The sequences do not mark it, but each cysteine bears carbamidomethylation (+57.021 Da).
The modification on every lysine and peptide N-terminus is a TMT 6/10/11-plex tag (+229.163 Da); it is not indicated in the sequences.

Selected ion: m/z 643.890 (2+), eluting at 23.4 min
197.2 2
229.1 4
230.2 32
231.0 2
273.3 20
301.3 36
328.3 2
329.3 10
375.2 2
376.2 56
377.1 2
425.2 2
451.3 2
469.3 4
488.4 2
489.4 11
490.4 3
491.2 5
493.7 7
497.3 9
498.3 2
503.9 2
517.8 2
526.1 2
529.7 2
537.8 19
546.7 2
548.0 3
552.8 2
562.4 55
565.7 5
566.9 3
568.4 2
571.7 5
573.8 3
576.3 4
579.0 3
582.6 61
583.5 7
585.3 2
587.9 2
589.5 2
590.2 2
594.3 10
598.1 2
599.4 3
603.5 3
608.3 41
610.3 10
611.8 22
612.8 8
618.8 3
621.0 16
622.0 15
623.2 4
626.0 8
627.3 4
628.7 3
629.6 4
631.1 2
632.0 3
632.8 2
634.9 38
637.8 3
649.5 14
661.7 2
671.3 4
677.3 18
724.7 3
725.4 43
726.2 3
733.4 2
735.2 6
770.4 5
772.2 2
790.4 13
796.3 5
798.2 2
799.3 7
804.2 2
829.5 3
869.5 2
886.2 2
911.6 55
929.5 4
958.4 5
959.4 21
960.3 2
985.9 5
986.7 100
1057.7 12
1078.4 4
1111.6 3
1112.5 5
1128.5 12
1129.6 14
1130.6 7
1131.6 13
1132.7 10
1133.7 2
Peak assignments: y1 +K 376.2 | y2 +D 491.2 | y3 +A 562.4 | y4 +D 677.3 | y5 +I 790.4 | y7 +PV 986.7 | b1 +A 301.3 | b3 +PV 497.3 | b4 +I 610.3 | b5 +D 725.4 | b6 +A 796.3 | b7 +D 911.6 | a1 273.3 | a3 469.3 | prec-H2O++ 634.9 | y1 13C 377.1 | b3 13C 498.3
Call: APVIDADK
ID confidence: 0.99
Close rivals: -
Mods: only the fixed ones; Elemental formula: C52[13C]8H101N11[15N]2O17; Matched intensity: 46%; Backbone bonds with an ion: 6 of 7; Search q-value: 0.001; From protein: Cytoplasmic dynein 1 heavy chain 1 (Dync1h1, Q9JHU4); Location: 120-127; Protein's organism: Mus musculus; Neutral mass: 1285.765 Da; Stretches of unproven order: P2-V3

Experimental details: The origin of the sample is Mus musculus. Sample details: material: liver; strain: Collaborative Cross inbred strains (mixed); mixed: 10 Collaborative Cross mice of both sexes plus pooled reference channel. The peptides result from digestion with trypsin. The fragmentation method was CID, and the measurements were made on Orbitrap Fusion Lumos. MS2 resolution: low (0.5 m/z tolerance).